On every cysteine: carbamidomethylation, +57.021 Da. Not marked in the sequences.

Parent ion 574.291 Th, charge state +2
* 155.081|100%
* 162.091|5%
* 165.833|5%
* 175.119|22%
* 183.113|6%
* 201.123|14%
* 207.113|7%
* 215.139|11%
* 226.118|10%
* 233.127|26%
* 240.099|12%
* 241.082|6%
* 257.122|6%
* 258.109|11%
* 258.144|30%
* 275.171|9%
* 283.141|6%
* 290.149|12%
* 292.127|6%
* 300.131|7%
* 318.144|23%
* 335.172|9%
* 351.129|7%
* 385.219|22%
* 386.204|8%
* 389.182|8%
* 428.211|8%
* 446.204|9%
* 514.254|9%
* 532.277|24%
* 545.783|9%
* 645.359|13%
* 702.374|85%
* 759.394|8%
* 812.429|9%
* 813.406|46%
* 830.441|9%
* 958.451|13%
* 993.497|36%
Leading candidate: GPYQGLEQQK
Posterior probability: 99%
Mods: none
Calculated mass: 1146.5669 Da
Share of listed intensity explained: 77%
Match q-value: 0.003
Specificity: one end was not made by the enzyme
Order not shown by the fragments: E7-Q8, Q9-K10
Peak labels:
- b2, 155.081
- internal EQ-H2O, 240.099
- internal QQ, 257.122
- internal EQ, 258.109
- y2-NH3, 258.144
- y2, 275.171
- a3, 290.149
- internal YQ, 292.127
- b3-H2O, 300.131
- b3, 318.144
- y3-H2O, 385.219
- y3-NH3, 386.204
- internal PYQ, 389.182
- internal QGLE, 428.211
- b4, 446.204
- y4-H2O, 514.254
- y4, 532.277
- y9^2, 545.783
- y5, 645.359
- y6, 702.374
- y7-H2O, 812.429
- y7-NH3, 813.406
- y7, 830.441
- y8, 993.497

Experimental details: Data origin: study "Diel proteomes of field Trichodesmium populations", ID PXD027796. Experimental condition: organism: Trichodesmium; material: colonies of mixed morphology; setting: open ocean surface, subtropical Atlantic; extract: SDS protein extract, tryptic digest. Protease: trypsin. Acquisition was done on Q Exactive HF.